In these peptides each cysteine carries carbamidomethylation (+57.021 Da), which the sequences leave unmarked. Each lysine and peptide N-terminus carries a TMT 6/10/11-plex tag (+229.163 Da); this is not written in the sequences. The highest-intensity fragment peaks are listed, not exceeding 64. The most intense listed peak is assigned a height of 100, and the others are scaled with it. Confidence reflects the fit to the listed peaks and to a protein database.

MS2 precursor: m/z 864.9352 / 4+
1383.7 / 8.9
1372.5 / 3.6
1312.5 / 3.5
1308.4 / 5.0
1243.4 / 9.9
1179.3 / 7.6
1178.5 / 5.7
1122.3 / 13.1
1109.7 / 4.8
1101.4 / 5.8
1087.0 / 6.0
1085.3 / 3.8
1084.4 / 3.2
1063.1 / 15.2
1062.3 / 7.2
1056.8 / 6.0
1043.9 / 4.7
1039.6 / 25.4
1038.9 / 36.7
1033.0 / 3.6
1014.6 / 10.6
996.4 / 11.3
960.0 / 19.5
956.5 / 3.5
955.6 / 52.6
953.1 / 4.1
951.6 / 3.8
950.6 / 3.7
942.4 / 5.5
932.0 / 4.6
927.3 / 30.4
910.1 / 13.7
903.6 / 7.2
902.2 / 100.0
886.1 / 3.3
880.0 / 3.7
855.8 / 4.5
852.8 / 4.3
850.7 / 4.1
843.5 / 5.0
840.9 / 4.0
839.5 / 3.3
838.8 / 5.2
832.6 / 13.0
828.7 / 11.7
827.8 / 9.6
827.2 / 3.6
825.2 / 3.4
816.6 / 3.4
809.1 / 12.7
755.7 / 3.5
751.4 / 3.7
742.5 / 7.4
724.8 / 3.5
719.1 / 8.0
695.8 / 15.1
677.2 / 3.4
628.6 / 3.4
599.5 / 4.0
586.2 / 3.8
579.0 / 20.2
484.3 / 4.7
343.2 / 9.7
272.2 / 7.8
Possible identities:
- KEEVLVTEDDWPQGSALEEEQNEAPR - secure, 99%
Calculated mass: 3455.7098 Da
Measured neutral mass: 3455.712 Da
Stretches of unproven order: K1-V6, T7-D9, G14-A16, E20-Q21, N22-E23, P25-R26
Assignments:
m/z 272.2: y_2
m/z 343.2: y_3
m/z 586.2: y_5
m/z 843.5: y_7
m/z 1101.4: y_9
m/z 827.8: y_15 2+
m/z 579.0: b_6 2+
m/z 751.4: b_9 2+
m/z 809.1: b_10 2+
m/z 902.2: b_11 2+
m/z 950.6: b_12 2+
m/z 1014.6: b_13 2+
m/z 1122.3: b_16 2+
m/z 1243.4: b_18 2+
m/z 1084.4: y_9-NH3
m/z 1039.6: b_5-H2O

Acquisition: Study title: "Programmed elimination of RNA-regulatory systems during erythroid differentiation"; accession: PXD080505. Species in the dataset: Homo sapiens and Mus musculus. Sample details: material: sorted blood reticulocytes; method: TMT multiplexed, SPS-MS3 with FAIMS; fraction: BPRP fraction 06. Protein cleavage by trypsin. Precursor fragmentation: CID. Fragment m/z values are accurate only to about 0.5.